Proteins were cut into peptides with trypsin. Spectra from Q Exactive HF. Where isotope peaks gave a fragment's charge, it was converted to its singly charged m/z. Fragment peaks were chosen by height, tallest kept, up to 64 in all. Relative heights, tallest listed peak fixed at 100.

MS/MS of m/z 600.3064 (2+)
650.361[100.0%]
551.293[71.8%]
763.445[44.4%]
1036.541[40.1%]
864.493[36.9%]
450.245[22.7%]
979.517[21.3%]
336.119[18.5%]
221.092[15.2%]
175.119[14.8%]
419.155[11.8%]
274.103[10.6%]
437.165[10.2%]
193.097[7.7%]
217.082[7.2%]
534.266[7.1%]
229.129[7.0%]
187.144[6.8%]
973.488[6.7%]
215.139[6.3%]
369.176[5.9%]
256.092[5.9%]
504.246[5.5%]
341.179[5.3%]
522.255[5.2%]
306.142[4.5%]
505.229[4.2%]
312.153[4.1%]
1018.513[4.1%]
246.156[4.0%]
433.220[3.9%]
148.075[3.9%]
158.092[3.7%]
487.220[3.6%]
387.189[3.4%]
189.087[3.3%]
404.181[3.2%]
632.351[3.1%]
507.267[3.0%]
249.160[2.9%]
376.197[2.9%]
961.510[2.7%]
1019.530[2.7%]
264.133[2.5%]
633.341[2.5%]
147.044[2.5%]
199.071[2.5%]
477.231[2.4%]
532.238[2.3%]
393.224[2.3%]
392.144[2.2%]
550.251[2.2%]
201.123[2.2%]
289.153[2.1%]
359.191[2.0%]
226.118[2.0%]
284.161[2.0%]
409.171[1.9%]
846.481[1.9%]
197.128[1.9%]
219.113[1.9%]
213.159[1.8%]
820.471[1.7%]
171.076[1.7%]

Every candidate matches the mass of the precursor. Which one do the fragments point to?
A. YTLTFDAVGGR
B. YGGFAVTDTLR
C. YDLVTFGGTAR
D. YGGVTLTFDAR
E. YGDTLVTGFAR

E

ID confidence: confident, 99%
Peak annotations: 158.09 y1-NH3 | 175.12 y1 | 187.14 TL-CO internal | 189.09 DT-CO internal | 193.10 a2 | 197.13 TL-H2O internal | 199.07 DT-H2O internal | 201.12 VT internal | 213.16 LV internal | 215.14 TL internal | 217.08 DT internal | 219.11 FA internal | 221.09 b2 | 229.13 y2-NH3 | 246.16 y2 | 256.09 GDT-H2O internal | 274.10 GDT internal | 336.12 b3 | 376.20 y3-NH3 | 387.19 GDTL internal | 393.22 y3 | 409.17 a4 | 419.16 b4-H2O | 433.22 y4-NH3 | 437.17 b4 | 450.25 y4 | 522.26 a5 | 532.24 b5-H2O | 534.27 y5-NH3 | 550.25 b5 | 551.29 y5 | 632.35 y6-H2O | 650.36 y6 | 763.45 y7 | 846.48 y8-H2O | 864.49 y8 | 961.51 y9-H2O | 979.52 y9 | 1036.54 y10